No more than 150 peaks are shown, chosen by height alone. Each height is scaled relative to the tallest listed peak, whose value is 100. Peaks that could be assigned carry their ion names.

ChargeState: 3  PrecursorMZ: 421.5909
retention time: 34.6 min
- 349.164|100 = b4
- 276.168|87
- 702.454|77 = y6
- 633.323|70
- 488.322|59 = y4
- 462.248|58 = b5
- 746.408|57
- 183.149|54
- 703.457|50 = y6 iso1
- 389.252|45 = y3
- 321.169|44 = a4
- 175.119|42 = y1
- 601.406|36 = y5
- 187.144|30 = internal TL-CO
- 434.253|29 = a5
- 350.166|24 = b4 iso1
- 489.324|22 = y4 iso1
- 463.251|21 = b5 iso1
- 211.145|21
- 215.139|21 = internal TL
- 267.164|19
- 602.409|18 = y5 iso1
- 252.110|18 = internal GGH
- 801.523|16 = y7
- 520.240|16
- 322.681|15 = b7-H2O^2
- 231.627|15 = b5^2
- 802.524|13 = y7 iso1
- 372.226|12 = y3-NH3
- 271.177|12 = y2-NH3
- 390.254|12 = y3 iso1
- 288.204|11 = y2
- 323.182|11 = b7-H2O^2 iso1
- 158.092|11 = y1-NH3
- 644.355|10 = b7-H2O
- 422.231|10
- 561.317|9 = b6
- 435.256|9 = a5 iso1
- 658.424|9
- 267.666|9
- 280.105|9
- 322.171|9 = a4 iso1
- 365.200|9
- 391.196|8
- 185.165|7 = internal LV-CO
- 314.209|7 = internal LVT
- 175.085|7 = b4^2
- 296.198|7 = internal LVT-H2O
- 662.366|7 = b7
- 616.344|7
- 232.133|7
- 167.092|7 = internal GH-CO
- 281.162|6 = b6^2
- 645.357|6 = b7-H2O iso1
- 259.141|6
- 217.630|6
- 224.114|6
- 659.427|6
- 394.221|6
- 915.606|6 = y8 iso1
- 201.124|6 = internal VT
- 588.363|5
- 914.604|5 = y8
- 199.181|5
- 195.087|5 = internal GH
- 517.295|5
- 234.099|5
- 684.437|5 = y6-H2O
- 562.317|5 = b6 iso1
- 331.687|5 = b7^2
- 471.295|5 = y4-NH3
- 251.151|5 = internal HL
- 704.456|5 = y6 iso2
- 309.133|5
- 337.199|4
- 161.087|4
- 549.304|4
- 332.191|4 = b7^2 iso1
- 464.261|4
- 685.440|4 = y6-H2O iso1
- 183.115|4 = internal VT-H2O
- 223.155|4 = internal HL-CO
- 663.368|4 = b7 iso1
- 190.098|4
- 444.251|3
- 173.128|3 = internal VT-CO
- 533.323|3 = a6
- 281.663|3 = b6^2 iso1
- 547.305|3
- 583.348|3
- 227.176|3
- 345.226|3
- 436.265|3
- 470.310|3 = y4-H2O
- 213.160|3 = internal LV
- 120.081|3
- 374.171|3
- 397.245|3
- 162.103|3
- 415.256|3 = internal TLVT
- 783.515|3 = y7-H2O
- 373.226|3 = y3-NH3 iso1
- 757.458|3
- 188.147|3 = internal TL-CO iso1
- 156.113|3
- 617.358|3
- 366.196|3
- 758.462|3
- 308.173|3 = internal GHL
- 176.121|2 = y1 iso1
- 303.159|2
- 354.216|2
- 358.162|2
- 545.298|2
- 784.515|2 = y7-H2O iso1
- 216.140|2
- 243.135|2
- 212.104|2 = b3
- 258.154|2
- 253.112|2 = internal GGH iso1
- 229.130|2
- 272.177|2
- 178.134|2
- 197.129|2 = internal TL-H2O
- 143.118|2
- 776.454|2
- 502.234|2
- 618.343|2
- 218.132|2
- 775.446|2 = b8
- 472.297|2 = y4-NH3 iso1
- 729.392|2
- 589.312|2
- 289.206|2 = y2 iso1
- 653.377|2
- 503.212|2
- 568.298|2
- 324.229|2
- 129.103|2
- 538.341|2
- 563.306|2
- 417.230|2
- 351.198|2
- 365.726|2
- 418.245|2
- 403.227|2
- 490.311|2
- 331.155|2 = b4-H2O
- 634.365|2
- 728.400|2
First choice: PGGHLVTLVTLR
Certainty: 0.99
Modifications: none | Elemental formula: C57H99N17O15 | Explained intensity: 64% | Backbone bonds with an ion: 9 of 11 | Protein match: Indolethylamine N-methyltransferase (Inmt, P40936) | Position in protein: 190-201 | Protein's organism: Mus musculus | Residues the ladder does not order: P1-G3

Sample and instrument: This sample is of Mus musculus origin. Conditions of this sample: material: liver; extract: carbamyl-lysine peptide immunoenrichment. The protease used was trypsin. Fragment spectra were generated by HCD and measured on Orbitrap Fusion Lumos.